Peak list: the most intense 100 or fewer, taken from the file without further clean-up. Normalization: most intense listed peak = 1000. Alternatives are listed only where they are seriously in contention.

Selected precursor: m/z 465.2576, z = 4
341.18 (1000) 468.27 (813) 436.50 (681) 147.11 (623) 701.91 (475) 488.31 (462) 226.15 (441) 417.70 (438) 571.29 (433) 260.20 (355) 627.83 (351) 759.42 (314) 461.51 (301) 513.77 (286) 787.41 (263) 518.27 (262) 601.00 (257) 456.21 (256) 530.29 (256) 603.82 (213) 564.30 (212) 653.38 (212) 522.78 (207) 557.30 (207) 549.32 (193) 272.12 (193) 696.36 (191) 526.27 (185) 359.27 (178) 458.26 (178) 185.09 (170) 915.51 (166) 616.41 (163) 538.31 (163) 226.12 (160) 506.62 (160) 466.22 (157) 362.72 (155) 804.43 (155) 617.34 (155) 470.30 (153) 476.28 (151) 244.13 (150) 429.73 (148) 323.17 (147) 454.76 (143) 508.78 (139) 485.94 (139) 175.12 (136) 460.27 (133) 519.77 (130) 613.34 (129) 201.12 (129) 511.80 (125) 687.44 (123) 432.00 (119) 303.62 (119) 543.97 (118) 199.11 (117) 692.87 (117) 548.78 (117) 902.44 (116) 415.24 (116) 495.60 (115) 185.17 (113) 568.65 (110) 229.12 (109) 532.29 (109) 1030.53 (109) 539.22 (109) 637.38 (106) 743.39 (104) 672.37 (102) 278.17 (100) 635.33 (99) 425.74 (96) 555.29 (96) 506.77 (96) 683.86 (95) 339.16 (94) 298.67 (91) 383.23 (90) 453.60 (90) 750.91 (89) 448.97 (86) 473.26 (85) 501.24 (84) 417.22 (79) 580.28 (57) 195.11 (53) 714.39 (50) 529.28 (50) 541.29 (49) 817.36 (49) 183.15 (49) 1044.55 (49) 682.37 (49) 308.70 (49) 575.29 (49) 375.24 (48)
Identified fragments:
y1 +K	147.11
y2 +L	260.20
y3 +V	359.27
y4 +E	488.31
y5 +K	616.41
y5++	308.70
y6 +A	687.44
y11++	653.38
y12++ +P	701.91
y12+++	468.27
y13++ +D	759.42
y13+++	506.62
y14+++ +K	549.32
y15++++ +P	436.50
b3 +DPK	341.18
b4 +D	456.21
y4-H2O	470.30
y13-NH3++	750.91
b3-H2O	323.17
a2	185.09
int. PYR	417.22
int. PYRT	518.27
Peptide: DPKDPYRTPTAKEVLK - very strong
Modifications: none
Calculated mass: 1856.9996 Da
Precursor mass error: +0.9 ppm
Intensity explained: 38%
Organism: Mus musculus
Neutral mass: 1857.001 Da
Order taken from the database: Y6-T10

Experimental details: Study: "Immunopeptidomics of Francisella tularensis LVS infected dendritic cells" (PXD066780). Protease treatment was omitted before the peptides were measured. Instrument for these spectra: Q Exactive.